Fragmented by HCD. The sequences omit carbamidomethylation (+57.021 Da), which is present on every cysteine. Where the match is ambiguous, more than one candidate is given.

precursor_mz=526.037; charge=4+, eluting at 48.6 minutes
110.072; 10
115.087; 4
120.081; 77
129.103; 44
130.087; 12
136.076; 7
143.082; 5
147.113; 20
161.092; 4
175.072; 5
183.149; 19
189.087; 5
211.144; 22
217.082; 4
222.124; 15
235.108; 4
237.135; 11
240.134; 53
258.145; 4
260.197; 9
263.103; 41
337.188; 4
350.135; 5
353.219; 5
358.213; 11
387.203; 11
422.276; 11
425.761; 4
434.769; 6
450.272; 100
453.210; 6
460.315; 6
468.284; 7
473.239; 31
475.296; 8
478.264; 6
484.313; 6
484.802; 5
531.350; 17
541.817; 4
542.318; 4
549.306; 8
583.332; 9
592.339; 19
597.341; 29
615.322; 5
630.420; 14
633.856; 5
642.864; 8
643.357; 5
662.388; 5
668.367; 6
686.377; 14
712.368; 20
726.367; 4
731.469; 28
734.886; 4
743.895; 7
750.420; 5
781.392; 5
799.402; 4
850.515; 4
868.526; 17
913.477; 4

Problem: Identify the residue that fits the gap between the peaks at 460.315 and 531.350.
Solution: Gap 71.035: alanine (A), residue mass 71.037.

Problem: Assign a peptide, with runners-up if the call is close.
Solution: EKPLFDSTTDVHTVASLLK
Chance of being right: 0.99

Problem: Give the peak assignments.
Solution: 450.272 (b4-18), 120.081 (Imm-F), 240.134 (b2-18), 129.103 (y1-18), 263.103 (internal-FD), 473.239 (internal-PLFD), 597.341 (b5-18), 731.469 (y7), 211.144 (internal-PL), 712.368 (b6-18), 147.113 (y1), 183.149 (internal-PL-28), 592.339 (y11^2), 868.526 (y8), 531.350 (y5), 630.420 (y6), 686.377 (y13^2), 130.087 (y1-17), 237.135 (internal-VH), 358.213 (internal-PLF), 110.072 (Imm-H), 260.197 (y2), 583.332 (y11-18^2), 642.864 (y12^2), 475.296 (y9-18^2), 743.895 (y14^2), 468.284 (b4), 434.769 (y8^2), 460.315 (y4), 453.210 (internal-TDVH), 633.856 (y12-18^2), 350.135 (internal-FDS), 189.087 (internal-ST), 258.145 (b2), 850.515 (y8-18), 161.092 (internal-ST-28), 337.188 (b3-18), 217.082 (internal-TD), 734.886 (y14-18^2), 799.402 (b7-18), 425.761 (y8-18^2), 542.318 (y10^2 iso1), 235.108 (internal-FD-28), 541.817 (y10^2)

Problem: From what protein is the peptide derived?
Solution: Rho GTPase-activating protein 22 (ARHGAP22, Q7Z5H3), residues 214 to 232.

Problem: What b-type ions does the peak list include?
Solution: b2 and b4.

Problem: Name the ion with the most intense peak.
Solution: The peak at m/z 450.272 belongs to b4-18, i.e. the first 4 residues (EKPL), charge 1+ after loss of water.